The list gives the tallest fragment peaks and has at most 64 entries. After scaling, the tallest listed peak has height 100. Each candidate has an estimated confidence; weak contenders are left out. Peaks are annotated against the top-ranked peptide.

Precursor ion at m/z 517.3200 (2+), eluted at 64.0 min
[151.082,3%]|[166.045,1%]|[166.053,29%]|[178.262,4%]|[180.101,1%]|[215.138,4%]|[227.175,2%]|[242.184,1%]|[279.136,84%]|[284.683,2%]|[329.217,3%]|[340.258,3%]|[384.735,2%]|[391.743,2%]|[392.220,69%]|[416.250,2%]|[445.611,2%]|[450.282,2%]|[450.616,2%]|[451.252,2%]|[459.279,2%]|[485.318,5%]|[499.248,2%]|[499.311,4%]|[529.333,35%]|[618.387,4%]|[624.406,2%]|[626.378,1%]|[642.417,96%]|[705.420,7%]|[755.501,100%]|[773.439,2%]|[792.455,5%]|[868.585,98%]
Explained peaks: y1+ +M[Oxidation] = 166.053; y2+ +L = 279.136; y3+ +I = 392.220; y5+ +LI = 618.387; y6+ +S = 705.420; y7+ +S = 792.455; b2+ +KL = 242.184; b3+ +S = 329.217; b4+ +S = 416.250; b5+ +L = 529.333; b6+ +I = 642.417; b7+ +I = 755.501; b8+ +L = 868.585; y2-CH4SO+ = 215.138; b6-H2O+ = 624.406; precursor-CH4SO++ = 485.318; int(LI) = 227.175; int(LII) = 340.258
Interpretation: KLSSLIILM[Oxidation] (99%)
Formula: C47H88N10O13S | Calculated monoisotopic mass: 1032.6253 Da | Share of listed intensity explained: 94% | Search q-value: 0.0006 | Source protein: Serpin H1 (SERPINH1, P50454) | Taxon: Homo sapiens | Measured neutral mass: 1032.625 Da | Residues the ladder does not order: K1-L2

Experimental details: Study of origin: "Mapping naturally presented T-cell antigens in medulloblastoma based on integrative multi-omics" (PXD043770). The biological source of the sample is Homo sapiens. Experimental condition: material: brain tumor tissue; clinical group: medulloblastoma; extract: HLA class I immunoprecipitation (W6/32). Data were acquired on peptides that had not been treated with a protease. Setup: Orbitrap Fusion Lumos, CID.